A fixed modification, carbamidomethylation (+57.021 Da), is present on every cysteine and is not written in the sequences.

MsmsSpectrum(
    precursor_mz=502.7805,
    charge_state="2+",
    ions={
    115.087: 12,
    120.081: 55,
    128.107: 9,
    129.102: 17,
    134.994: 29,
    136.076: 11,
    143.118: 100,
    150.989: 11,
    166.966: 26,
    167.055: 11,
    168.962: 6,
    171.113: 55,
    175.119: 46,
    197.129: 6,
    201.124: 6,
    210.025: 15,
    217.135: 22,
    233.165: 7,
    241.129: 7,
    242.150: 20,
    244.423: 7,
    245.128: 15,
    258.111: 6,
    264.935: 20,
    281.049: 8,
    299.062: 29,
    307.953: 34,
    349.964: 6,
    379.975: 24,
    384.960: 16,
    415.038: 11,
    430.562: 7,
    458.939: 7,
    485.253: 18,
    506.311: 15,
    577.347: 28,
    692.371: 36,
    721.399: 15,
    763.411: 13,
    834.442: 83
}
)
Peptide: AVAADAALFR (very high, 99%)
PTMs: none
Backbone bonds with an ion: 6 of 9
From protein: HMG box domain-containing protein (LOC100842658, I1I9M8)
Identified fragments:
143.118: a2
834.442: y8
120.081: immonium F
171.113: b2
175.119: y1
692.371: y6
577.347: y5
242.150: b3
506.311: y4
763.411: y7
258.111: internal AAD

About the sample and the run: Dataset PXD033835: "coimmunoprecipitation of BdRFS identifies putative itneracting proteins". Origin (species): Brachypodium distachyon. Recorded for this sample: material: leaf; health: healthy; extract: co-immunoprecipitation eluate, in-gel trypsin digest. Protein digestion was performed with trypsin. The measurements were made on Q Exactive HF. Processing: isotope clusters collapsed and converted to charge 1; other peaks left as measured.